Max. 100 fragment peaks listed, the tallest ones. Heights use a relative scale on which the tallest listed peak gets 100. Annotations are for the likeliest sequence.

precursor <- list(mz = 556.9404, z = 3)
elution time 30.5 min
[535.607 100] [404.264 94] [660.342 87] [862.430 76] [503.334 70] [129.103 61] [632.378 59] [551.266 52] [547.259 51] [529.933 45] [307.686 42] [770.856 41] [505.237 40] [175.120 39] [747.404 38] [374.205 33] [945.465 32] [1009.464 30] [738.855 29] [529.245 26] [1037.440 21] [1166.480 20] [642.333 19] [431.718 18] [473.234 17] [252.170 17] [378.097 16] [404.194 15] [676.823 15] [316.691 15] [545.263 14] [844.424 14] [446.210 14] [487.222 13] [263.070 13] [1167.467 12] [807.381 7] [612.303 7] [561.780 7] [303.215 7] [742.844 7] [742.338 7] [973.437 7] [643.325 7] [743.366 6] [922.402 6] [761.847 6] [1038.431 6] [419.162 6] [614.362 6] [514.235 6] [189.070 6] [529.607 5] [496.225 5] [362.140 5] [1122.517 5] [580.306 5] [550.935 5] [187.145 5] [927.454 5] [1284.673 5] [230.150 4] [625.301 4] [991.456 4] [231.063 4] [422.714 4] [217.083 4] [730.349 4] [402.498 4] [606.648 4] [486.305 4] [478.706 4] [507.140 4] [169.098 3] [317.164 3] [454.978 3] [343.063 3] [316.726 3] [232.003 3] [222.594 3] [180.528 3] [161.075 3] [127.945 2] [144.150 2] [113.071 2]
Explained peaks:
175.12  y(1) +R
303.22  y(2) +K
404.26  y(3) +T
503.33  y(4) +V
252.17  y(4)++
632.38  y(5) +E
316.69  y(5)++
747.40  y(6) +D
374.21  y(6)++
862.43  y(7) +D
431.72  y(7)++
1009.46  y(8) +M(+15.99)
505.24  y(8)++
561.78  y(9)++ +I
612.30  y(10)++ +T
676.82  y(11)++ +E
742.34  y(12)++ +M
770.86  y(13)++ +G
317.16  b(3) +KGM
446.21  b(4) +E
547.26  b(5) +T
660.34  b(6) +I
807.38  b(7) +M(+15.99)
404.19  b(7)++
922.40  b(8) +D
1037.44  b(9) +D
1166.48  b(10) +E
486.31  y(4)-NH3
614.36  y(5)-H2O
307.69  y(5)-H2O++
844.42  y(7)-H2O
422.71  y(7)-H2O++
945.47  y(8)-CH4SO
991.46  y(8)-H2O
473.23  y(8)-CH4SO++
496.23  y(8)-H2O++
580.31  y(10)-CH4SO++
738.86  y(13)-CH4SO++
761.85  y(13)-H2O++
169.10  b(2)-NH3
529.25  b(5)-H2O
642.33  b(6)-H2O
973.44  b(9)-CH4SO
535.61  p-CH4SO+++
550.94  p-H2O+++
551.27  p-NH3+++
161.08  int GM-CO
189.07  int GM
230.15  int TK
231.06  int DD
263.07  int M(+15.99)D
362.14  int MET
378.10  int M(+15.99)DD
419.16  int GMET
507.14  int M(+15.99)DDE
742.84  y(12)++ isotope
Possible sequences:
#1 KGMETIM(+15.99)DDEVTKR (prob. 0.99)
PTMs: oxidation on M7; Theoretical neutral mass: 1667.7859 Da; Mass error: +8.1 ppm; Intensity explained: 84%; Bonds covered: 13 of 13; Neutral mass: 1667.799 Da

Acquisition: Sample origin: Homo sapiens. Cleavage enzyme: trypsin. Acquired with HCD fragmentation.